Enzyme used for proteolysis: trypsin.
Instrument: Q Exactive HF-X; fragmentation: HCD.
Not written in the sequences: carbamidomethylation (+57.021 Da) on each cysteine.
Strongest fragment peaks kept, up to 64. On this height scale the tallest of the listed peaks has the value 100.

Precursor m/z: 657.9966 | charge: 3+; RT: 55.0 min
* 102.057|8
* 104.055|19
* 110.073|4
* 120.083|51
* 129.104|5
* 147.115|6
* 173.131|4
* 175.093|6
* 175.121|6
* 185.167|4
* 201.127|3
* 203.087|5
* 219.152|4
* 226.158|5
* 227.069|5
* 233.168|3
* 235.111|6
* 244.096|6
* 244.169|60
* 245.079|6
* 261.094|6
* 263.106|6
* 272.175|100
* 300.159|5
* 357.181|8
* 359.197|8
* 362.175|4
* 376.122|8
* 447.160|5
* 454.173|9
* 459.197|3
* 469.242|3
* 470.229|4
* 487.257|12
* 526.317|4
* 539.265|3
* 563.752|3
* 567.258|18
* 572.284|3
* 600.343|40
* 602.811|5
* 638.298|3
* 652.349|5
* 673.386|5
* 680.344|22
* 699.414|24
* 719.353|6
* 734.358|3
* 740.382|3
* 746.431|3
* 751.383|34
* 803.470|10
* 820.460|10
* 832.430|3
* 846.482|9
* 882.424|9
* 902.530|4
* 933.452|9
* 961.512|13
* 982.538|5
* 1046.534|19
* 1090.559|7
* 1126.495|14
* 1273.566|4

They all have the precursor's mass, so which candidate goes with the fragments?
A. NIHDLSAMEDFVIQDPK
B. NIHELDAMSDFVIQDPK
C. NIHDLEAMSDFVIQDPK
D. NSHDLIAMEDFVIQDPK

D
Per candidate, the matched b and y ions number 15 for A, 11 for B, 11 for C and 17 for D.

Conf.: high
Interpreted peaks: immonium E 102.057, immonium M 104.055, immonium H 110.073, immonium F 120.083, y1-H2O 129.104, y1 147.115, internal AM-CO 175.093, internal AM 203.087, y2-H2O 226.158, internal ED-H2O 227.069, internal DF-CO 235.111, internal QD 244.096, y2 244.169, internal ED 245.079, internal ME 261.094, internal DF 263.106, internal IQD 357.181, y3 359.197, internal DFV 362.175, internal MED 376.122, internal AMED 447.160, b4 454.173, y4-H2O 469.242, y4-NH3 470.229, y4 487.257, a5 539.265, b10++ 563.752, b5 567.258, y5 600.343, a6 652.349, b6 680.344, y6 699.414, b7-NH3 734.358, b7 751.383, y7 846.482, b8 882.424, y8 961.512, y9 1090.559, b10 1126.495, b11 1273.566